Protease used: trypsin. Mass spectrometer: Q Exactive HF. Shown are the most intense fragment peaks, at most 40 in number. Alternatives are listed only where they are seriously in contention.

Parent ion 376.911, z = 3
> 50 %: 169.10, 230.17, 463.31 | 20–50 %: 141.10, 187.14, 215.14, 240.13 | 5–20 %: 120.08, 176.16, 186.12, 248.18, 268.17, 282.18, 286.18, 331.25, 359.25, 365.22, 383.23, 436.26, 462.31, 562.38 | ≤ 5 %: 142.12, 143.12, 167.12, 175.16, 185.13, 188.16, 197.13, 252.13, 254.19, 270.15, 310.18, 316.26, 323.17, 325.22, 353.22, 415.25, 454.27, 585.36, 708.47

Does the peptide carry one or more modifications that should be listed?
Yes, it is modified: a TMT 6/10/11-plex tag on K9.

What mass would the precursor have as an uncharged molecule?
The value is 1127.711 Da, the product of (m/z − 1.00728) and 3.

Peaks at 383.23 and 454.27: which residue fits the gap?
A residue mass of 71.04, that of alanine (A), matches the observed gap of 71.04.

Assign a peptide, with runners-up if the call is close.
#1 TIAPALVSK(tmt), 99%

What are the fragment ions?
int. AP-CO = 141.10 | int. AP = 169.10 | int. IA = 185.13 | a2 = 187.14 | b2-H2O = 197.13 | b2 = 215.14 | cleaved tag = 230.17 | int. APA = 240.13 | b3-H2O = 268.17 | int. IAP = 282.18 | b3 = 286.18 | int. IAPA = 353.22 | y1-NH3 = 359.25 | b4-H2O = 365.22 | b4 = 383.23 | b5-H2O = 436.26 | b5 = 454.27 | y2 = 463.31 | y3 = 562.38

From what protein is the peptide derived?
Alpha-enolase (Eno1, P17182), residues 72 to 80; the same sequence is also encoded elsewhere (other genes: 1).

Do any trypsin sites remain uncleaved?
No missed cleavages.